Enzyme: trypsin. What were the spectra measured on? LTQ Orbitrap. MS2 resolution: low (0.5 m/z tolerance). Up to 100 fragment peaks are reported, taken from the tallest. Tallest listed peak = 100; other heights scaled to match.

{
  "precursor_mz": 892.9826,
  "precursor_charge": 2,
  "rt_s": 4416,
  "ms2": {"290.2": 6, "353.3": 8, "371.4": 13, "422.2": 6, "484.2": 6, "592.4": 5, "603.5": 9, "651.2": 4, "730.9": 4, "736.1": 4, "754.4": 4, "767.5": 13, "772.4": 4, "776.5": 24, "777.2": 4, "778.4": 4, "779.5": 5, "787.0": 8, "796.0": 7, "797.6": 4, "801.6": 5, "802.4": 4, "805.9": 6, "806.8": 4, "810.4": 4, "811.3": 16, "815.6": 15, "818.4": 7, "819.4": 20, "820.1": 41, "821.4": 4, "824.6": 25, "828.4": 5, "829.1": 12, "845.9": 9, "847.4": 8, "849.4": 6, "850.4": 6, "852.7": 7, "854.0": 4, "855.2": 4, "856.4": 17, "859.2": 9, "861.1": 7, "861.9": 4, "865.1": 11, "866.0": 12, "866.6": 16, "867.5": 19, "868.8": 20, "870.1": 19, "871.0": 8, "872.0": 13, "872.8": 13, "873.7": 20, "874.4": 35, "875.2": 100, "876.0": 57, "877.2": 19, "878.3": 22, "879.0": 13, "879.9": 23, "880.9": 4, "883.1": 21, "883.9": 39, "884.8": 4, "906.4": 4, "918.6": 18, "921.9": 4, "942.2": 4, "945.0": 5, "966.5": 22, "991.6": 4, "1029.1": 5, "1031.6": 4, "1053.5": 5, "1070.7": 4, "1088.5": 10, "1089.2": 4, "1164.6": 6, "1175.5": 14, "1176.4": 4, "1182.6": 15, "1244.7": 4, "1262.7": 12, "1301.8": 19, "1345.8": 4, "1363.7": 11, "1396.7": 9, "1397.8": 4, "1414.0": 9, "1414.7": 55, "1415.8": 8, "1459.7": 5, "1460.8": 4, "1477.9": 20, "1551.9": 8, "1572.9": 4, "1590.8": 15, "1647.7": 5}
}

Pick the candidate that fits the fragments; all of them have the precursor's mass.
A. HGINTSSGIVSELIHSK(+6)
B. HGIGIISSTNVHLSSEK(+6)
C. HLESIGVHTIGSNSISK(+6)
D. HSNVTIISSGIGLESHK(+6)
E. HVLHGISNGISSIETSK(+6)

Selected: A, HGINTSSGIVSELIHSK(+6). b and y ions matched to peaks: 20 for A, 7 for B, 9 for C, 4 for D and 3 for E.

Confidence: 99%
Ion assignments: 290.2 b3-H2O | 422.2 b4 | 592.4 b6-H2O | 603.5 y5 | 754.4 b8 | 787.0 y15-H2O^2 | 796.0 y15^2 | 815.6 y16-H2O^2 | 819.4 y7 | 824.6 y16^2 | 849.4 b9-H2O | 867.5 b9 | 883.9 parent-H2O^2 | 918.6 y8 | 966.5 b10 | 1031.6 y9 | 1053.5 b11 | 1070.7 y10-H2O | 1164.6 b12-H2O | 1182.6 b12 | 1244.7 y12-H2O | 1262.7 y12 | 1345.8 y13-H2O | 1363.7 y13 | 1477.9 y14 | 1572.9 y15-H2O | 1590.8 y15